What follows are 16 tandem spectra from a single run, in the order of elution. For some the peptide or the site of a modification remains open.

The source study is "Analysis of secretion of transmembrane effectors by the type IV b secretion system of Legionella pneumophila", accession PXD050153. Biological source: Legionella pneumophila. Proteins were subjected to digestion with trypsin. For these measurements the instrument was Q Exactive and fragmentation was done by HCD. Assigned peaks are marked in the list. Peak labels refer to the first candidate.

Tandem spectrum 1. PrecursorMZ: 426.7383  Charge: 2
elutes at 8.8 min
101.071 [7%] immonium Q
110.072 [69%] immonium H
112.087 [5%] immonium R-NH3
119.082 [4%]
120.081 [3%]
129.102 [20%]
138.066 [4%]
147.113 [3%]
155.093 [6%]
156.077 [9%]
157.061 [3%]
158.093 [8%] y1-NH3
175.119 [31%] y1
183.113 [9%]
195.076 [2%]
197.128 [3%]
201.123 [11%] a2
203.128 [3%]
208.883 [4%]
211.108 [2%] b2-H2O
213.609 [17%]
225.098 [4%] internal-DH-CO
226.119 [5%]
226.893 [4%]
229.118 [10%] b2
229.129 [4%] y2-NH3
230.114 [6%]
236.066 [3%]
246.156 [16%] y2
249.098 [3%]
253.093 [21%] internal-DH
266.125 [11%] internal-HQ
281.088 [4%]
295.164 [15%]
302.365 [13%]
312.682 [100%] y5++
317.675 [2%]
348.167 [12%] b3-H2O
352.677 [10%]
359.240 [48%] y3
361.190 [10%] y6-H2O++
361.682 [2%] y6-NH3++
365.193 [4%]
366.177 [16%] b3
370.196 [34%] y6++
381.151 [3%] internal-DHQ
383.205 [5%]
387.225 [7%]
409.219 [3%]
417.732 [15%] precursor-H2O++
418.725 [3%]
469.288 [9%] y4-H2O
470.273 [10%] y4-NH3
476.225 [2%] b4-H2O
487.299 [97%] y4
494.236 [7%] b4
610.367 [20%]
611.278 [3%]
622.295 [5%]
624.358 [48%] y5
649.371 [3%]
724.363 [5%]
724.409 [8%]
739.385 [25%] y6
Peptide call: LDHQLAR [secure, 99%]
Chemical formula: C36H61N13O11
Explained intensity: 74%
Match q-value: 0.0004

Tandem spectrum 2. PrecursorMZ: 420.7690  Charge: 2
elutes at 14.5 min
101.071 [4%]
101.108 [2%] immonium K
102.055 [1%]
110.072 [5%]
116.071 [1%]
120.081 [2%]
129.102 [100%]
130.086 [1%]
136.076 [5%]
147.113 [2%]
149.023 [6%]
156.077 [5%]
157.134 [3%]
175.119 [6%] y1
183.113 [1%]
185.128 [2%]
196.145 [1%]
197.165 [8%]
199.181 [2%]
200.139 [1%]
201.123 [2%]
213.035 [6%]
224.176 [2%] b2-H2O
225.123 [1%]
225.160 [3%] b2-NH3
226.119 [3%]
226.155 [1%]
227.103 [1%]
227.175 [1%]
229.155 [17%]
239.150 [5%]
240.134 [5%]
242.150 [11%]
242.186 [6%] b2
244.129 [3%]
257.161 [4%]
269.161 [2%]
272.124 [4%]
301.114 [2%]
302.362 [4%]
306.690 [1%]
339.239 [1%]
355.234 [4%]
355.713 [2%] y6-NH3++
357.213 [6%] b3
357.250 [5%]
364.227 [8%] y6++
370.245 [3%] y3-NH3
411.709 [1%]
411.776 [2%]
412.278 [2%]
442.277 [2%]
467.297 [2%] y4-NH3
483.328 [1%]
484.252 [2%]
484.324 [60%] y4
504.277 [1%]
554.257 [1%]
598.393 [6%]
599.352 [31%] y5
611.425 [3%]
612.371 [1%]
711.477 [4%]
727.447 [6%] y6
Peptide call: IKDPVLR [probable, 90%]
Chemical formula: C38H69N11O10
Explained intensity: 35%
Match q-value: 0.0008

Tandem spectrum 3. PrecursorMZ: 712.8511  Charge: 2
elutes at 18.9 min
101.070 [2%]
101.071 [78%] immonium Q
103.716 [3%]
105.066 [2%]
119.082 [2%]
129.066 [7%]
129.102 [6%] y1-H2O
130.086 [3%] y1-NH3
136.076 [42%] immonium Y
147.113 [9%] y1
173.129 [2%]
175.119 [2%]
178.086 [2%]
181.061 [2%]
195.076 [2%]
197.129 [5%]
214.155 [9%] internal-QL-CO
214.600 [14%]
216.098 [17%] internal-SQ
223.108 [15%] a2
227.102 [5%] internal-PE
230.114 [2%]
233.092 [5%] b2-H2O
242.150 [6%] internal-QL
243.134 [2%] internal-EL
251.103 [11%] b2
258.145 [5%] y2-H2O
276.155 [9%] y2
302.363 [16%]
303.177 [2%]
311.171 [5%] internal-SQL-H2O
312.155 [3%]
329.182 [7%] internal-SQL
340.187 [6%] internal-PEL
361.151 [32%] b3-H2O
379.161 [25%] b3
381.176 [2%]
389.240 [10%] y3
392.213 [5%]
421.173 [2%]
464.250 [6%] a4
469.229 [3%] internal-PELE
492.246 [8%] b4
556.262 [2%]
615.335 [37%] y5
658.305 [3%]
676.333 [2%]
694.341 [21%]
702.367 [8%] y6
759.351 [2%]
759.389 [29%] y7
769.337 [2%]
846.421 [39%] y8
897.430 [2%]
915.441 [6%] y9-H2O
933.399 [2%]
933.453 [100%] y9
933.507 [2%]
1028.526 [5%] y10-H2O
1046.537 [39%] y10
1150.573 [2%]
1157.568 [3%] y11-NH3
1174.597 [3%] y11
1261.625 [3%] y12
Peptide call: YSQLSSGSPELEK [uncertain, 50%] / YSQISSGSPELEK [uncertain, 50%]

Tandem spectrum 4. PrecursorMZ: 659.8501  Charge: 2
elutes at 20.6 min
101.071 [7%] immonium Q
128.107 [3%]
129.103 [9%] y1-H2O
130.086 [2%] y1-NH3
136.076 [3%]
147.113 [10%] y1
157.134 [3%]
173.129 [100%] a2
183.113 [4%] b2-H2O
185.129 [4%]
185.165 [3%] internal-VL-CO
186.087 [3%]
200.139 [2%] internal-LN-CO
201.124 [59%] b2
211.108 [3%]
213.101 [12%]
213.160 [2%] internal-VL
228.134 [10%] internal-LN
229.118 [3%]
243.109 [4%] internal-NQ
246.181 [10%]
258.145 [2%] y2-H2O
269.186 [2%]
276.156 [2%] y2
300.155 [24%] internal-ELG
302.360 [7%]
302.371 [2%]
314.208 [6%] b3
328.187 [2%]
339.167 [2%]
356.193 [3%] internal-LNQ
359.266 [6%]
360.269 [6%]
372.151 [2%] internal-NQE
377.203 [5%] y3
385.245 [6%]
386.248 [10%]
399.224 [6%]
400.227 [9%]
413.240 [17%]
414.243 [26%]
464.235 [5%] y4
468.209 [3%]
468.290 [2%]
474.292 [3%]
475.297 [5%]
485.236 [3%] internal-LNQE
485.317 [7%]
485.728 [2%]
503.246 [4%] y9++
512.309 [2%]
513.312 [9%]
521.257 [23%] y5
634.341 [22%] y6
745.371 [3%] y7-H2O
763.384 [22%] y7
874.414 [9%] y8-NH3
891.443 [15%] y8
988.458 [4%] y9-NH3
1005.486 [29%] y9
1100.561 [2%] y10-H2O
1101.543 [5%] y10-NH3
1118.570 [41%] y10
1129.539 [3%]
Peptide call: TVLNQELGSTEK [secure, 99%]
Chemical formula: C55H95N15O22
Explained intensity: 71%
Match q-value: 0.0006

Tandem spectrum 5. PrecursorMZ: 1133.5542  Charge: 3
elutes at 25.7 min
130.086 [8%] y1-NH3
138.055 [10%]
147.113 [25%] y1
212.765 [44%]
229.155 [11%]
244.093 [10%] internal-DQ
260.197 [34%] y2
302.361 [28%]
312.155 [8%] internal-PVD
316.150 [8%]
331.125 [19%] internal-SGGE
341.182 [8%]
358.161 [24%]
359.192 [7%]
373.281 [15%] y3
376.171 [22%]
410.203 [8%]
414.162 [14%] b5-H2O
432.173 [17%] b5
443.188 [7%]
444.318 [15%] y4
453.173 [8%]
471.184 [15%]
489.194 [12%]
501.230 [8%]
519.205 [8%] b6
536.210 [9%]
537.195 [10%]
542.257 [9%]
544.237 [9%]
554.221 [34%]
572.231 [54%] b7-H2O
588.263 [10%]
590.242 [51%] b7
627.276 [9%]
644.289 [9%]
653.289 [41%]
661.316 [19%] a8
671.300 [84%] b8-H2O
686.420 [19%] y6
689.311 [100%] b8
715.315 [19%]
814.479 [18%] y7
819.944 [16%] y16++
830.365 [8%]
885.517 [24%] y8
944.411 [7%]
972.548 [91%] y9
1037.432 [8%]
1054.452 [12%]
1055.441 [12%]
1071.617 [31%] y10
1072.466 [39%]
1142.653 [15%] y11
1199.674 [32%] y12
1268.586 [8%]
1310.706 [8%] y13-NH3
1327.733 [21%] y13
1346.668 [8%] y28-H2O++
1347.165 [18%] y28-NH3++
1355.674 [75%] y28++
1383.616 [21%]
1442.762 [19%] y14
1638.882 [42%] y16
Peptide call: TSGGESAVPGTGTGTGSNNQPVDQGAVSAQNQAIIK [secure, 99%]
Chemical formula: C138H228N44O56
Explained intensity: 65%
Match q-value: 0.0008

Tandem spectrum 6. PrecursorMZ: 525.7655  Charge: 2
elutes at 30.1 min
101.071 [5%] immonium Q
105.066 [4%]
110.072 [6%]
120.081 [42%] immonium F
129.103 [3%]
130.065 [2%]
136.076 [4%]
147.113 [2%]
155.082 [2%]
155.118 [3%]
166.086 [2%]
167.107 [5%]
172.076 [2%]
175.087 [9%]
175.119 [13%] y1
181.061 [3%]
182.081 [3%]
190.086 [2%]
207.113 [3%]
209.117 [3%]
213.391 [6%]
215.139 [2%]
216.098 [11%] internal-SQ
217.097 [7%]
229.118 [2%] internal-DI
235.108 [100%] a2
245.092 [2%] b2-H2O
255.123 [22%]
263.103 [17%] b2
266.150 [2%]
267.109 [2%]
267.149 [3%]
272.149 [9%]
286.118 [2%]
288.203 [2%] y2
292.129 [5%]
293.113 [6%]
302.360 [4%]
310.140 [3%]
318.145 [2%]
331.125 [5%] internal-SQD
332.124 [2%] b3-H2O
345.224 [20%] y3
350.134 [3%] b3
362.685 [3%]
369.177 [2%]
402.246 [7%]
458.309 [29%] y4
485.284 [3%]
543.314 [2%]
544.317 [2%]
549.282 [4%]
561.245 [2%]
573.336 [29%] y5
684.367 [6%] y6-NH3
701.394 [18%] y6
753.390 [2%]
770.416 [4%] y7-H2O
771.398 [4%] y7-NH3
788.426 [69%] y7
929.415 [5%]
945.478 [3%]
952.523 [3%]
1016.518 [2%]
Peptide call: DFSQDIGIR [secure, 99%]
Chemical formula: C45H71N13O16
Explained intensity: 69%
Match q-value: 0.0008

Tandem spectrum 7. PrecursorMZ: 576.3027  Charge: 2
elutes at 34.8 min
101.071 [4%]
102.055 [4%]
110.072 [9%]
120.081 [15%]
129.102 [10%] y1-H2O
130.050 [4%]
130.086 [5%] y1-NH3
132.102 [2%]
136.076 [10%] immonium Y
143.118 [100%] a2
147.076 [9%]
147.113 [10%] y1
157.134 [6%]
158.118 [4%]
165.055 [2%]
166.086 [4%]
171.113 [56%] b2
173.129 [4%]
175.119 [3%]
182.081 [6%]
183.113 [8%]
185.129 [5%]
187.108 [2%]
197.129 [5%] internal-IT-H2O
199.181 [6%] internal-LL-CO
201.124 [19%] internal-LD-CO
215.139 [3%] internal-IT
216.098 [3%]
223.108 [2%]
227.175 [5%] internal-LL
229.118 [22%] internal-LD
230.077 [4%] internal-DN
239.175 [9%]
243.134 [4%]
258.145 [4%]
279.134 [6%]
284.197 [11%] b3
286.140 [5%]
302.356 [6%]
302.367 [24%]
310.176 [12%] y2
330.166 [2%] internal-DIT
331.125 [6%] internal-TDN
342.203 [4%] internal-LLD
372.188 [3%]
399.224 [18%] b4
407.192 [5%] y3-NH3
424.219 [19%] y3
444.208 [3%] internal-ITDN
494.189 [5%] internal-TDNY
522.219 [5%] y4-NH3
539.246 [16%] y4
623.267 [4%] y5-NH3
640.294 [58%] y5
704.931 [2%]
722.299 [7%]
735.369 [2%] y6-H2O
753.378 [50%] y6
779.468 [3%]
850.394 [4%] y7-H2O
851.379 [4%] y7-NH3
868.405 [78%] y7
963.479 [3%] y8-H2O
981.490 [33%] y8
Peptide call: GLLDITDNYK [secure, 99%]
Chemical formula: C51H82N12O18
Explained intensity: 78%
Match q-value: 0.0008

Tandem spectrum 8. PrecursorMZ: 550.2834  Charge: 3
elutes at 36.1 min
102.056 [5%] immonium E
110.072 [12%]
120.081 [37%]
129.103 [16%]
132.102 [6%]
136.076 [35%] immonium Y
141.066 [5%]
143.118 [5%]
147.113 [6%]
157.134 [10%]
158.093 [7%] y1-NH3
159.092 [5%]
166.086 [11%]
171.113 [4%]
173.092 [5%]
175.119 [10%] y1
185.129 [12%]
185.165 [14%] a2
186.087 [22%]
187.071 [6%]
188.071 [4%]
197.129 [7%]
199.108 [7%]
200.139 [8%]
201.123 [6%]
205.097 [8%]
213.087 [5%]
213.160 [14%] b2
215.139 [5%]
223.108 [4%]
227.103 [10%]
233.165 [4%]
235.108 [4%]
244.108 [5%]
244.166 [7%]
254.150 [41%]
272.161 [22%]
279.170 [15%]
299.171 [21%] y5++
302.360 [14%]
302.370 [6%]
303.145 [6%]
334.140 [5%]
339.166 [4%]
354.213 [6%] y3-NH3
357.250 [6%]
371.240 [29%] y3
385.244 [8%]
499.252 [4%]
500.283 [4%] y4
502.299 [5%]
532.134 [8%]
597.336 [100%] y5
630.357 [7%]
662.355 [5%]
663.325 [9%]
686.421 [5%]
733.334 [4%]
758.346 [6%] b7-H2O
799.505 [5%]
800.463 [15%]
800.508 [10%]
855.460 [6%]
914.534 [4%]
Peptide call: LVETMDSYIPEPVR [probable, 90%]
Chemical formula: C73H117N17O24S
Explained intensity: 35%
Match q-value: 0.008

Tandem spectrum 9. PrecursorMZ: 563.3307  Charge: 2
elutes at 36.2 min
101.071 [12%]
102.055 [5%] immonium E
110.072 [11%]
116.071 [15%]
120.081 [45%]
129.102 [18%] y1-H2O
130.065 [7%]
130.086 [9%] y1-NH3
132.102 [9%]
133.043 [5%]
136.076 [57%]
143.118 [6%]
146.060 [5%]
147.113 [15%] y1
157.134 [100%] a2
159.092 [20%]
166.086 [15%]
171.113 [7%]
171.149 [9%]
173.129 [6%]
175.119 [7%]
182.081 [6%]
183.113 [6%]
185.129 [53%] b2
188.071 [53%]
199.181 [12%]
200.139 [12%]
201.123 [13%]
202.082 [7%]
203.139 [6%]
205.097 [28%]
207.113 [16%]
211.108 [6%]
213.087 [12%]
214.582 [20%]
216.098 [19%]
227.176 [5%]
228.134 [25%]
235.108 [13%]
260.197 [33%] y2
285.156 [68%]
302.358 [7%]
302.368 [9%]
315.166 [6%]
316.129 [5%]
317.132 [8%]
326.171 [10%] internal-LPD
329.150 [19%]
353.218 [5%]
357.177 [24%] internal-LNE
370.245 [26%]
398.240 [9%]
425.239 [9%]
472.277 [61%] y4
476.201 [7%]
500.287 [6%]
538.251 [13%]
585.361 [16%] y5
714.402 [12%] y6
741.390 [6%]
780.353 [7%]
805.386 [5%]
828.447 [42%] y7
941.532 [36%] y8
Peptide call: AILNELPDIK [secure, 99%]
Chemical formula: C51H88N12O16
Explained intensity: 38%
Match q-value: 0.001

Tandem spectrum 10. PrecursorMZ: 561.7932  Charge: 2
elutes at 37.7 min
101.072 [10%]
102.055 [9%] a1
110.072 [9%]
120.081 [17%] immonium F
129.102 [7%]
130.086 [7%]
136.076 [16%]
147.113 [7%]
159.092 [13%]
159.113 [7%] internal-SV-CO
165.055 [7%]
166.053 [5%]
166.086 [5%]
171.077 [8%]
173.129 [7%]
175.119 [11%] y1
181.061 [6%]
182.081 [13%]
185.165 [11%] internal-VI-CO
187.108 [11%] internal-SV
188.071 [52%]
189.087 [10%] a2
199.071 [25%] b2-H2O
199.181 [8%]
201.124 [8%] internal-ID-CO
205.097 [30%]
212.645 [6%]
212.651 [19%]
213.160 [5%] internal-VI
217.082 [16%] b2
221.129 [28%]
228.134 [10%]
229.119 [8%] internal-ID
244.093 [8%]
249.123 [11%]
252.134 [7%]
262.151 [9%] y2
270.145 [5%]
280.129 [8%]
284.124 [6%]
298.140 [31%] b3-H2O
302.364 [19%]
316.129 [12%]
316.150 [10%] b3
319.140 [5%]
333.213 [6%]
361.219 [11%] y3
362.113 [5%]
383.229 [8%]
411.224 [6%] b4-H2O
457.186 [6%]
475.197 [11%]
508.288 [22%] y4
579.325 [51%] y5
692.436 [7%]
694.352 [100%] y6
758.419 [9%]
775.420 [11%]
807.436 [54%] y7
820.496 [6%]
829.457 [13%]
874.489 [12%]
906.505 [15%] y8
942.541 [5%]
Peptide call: ESVIDAFVSR [secure, 99%]
Chemical formula: C49H79N13O17
Explained intensity: 50%
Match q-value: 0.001

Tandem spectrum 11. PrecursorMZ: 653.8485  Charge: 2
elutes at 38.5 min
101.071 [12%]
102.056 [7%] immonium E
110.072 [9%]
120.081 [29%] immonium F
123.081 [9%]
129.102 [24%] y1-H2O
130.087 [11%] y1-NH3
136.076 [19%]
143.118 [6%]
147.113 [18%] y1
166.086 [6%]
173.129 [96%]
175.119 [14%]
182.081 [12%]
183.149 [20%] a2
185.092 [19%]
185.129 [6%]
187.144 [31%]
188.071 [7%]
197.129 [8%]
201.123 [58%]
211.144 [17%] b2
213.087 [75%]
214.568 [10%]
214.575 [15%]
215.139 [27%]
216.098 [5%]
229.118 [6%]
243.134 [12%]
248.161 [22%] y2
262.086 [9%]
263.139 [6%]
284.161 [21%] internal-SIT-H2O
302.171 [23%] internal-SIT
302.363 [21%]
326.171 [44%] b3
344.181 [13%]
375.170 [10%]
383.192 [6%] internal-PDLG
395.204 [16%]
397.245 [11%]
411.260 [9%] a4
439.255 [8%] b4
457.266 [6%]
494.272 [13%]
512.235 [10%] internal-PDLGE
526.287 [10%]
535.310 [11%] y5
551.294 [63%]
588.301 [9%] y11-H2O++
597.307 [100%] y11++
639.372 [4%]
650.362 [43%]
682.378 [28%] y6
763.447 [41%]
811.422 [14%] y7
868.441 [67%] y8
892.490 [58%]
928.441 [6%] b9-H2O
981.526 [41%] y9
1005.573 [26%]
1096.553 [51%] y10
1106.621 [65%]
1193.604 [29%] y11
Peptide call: IPDLGEFSSITK [secure, 99%]
Chemical formula: C59H95N13O20
Explained intensity: 42%
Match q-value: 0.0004

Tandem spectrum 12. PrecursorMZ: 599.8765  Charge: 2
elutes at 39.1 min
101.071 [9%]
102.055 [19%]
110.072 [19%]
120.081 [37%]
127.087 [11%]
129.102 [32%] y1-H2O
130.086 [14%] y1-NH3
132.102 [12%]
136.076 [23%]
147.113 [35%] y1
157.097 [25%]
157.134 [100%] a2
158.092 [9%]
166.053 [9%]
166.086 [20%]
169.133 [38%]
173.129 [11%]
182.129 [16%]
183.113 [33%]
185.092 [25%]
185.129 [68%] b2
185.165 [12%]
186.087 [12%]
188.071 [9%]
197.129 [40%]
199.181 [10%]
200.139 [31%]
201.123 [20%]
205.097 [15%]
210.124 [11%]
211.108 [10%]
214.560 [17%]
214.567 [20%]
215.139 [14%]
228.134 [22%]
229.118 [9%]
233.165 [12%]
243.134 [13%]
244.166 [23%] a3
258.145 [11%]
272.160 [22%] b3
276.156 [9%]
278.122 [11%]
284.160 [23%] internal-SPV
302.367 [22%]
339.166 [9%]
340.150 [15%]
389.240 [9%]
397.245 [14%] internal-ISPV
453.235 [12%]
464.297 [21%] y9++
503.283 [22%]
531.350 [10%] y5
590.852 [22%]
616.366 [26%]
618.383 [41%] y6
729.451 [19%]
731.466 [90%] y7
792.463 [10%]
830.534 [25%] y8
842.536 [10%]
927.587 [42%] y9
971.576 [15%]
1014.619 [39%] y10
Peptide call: AISPVLSSLAIK [secure, 99%]
Chemical formula: C55H99N13O16
Explained intensity: 42%
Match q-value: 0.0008
Likely also present: QVELLLNIEK [z=2] - b2 228.134, y2 276.156, y3 389.240, y4 503.283, y5 616.366, y6 729.451, y7 842.536, y8 971.576

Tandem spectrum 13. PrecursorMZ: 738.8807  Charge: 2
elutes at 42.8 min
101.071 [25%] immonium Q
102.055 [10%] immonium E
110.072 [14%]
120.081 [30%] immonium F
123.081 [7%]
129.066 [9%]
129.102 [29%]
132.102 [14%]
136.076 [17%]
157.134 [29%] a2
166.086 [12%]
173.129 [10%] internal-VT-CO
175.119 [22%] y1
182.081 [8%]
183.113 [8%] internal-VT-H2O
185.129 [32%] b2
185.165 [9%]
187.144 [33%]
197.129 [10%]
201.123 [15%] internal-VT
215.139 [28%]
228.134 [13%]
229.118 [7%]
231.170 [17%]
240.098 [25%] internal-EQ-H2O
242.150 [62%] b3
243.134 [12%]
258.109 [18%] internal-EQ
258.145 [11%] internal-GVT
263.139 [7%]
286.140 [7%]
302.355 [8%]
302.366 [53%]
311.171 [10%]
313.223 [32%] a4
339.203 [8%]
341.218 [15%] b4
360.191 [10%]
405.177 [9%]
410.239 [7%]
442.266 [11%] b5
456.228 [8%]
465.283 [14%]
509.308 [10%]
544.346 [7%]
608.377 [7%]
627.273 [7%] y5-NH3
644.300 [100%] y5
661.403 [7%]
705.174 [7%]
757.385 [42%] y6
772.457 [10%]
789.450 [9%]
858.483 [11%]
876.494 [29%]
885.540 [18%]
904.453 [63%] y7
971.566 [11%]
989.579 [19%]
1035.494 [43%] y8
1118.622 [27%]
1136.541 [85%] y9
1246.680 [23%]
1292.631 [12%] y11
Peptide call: ALGVTMFLPEQDR [secure, 99%]
Chemical formula: C65H105N17O20S
Explained intensity: 55%
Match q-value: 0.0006

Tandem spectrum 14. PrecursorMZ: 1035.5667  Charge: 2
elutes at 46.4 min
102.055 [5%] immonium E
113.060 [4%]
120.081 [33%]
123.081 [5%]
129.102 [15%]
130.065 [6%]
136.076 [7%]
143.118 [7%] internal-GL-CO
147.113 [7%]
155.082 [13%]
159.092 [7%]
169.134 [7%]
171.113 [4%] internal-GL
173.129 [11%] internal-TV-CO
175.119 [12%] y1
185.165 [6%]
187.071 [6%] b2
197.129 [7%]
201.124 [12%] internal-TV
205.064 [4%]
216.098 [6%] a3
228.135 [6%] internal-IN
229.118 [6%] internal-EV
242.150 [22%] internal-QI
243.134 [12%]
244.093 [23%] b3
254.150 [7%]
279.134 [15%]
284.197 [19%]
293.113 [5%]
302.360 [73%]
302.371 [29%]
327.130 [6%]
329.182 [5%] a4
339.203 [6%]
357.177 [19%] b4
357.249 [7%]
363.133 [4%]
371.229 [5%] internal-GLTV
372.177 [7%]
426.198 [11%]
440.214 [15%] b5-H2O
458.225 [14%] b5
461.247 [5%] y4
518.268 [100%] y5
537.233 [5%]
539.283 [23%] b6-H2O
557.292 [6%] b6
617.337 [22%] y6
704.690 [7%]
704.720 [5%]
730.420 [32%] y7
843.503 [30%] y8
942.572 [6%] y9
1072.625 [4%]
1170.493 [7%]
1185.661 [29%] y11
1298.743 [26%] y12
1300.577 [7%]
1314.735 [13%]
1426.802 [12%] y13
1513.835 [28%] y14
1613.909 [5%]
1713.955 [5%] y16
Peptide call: DAGLTVSQINEVILVGGQTR [secure, 99%]
Chemical formula: C88H152N26O31
Explained intensity: 57%
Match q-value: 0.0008

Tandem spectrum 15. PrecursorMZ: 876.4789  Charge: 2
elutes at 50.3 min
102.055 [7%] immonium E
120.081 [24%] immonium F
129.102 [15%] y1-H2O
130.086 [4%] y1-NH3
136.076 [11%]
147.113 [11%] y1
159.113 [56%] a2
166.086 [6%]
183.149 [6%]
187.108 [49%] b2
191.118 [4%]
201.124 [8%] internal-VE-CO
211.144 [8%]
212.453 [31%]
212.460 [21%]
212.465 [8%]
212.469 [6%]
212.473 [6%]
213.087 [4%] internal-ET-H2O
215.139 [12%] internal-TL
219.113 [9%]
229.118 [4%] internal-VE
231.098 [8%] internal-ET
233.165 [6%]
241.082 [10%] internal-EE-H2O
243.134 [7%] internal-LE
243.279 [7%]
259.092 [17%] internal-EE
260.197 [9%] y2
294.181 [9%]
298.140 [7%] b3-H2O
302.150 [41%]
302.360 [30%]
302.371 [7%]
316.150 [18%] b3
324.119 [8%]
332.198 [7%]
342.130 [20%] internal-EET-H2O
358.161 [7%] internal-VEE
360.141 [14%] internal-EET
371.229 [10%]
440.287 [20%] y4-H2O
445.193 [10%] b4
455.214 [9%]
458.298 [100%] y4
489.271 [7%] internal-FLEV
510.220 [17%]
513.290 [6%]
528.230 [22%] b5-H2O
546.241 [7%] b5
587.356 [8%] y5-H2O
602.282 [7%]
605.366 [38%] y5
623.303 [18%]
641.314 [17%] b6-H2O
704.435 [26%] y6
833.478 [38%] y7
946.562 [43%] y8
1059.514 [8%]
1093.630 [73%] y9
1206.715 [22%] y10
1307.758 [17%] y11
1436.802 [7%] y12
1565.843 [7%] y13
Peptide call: SVEETLFLEVFPTIK [secure, 99%]
Chemical formula: C83H130N16O25
Explained intensity: 72%
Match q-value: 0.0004

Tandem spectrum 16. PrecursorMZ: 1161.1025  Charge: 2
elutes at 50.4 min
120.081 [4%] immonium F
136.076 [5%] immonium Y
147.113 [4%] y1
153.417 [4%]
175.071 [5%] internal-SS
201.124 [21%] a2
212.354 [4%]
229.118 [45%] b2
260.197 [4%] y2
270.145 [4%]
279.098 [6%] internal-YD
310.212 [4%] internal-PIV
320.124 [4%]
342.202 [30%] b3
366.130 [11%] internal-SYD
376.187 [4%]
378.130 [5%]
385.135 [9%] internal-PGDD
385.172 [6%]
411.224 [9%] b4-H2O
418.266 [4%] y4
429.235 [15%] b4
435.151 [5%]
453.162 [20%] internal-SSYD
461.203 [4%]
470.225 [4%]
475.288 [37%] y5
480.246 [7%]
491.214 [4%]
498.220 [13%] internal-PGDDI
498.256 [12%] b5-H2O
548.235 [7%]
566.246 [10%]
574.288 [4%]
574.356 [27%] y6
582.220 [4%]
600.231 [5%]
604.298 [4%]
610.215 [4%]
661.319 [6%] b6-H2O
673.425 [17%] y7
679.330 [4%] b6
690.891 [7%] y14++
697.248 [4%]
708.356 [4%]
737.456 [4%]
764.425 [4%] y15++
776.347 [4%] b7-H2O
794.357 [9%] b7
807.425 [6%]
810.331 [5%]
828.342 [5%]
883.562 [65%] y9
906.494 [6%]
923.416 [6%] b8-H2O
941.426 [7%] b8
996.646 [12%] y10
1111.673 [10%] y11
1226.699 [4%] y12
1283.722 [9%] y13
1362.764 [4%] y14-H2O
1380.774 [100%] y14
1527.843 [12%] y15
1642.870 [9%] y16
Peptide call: DLLSSYDFPGDDIPIVVGSALK [secure, 99%]
Chemical formula: C106H165N23O35
Explained intensity: 82%
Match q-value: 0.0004